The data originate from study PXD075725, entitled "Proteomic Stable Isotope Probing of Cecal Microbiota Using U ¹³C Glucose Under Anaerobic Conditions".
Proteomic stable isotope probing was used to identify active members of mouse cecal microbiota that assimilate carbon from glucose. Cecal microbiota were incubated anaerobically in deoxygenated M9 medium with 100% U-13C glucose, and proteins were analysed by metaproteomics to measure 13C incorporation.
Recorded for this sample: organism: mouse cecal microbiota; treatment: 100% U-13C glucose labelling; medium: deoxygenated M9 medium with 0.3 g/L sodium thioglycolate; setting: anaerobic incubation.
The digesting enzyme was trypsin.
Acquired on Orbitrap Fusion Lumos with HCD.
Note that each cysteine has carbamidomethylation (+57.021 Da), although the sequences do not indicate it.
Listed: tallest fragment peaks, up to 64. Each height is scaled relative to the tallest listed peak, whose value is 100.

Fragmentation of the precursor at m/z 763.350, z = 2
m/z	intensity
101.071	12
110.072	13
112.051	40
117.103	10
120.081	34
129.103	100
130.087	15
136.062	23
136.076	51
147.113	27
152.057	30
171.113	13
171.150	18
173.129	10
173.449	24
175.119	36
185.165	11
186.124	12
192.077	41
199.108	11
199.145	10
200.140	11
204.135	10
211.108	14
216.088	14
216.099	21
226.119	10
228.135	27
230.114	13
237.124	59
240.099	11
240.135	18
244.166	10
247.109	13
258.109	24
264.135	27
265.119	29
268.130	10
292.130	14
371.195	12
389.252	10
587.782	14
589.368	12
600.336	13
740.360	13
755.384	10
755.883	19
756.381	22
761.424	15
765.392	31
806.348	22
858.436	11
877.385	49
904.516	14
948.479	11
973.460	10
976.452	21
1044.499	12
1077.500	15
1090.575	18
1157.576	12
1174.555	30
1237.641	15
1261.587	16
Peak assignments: 237.12 [a2]; 136.08 [imm Y]; 877.39 [y7]; 175.12 [y1]; 1174.56 [y10]; 265.12 [b2]; 806.35 [y6]; 976.45 [y8]; 1261.59 [y11]; 1077.50 [y9]; 587.78 [y10²⁺]; 247.11 [b2-H2O]
Top hit: TYSPTVANECVER
Assignment confidence: confident
PTMs: only the fixed ones; Elemental formula: C63H100N18O24S; Calculated monoisotopic mass: 1524.6879 Da; Share of listed intensity explained: 27%; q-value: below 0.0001; Precursor neutral mass: 1524.685 Da; Stretches of unproven order: T1-Y2, N8-E12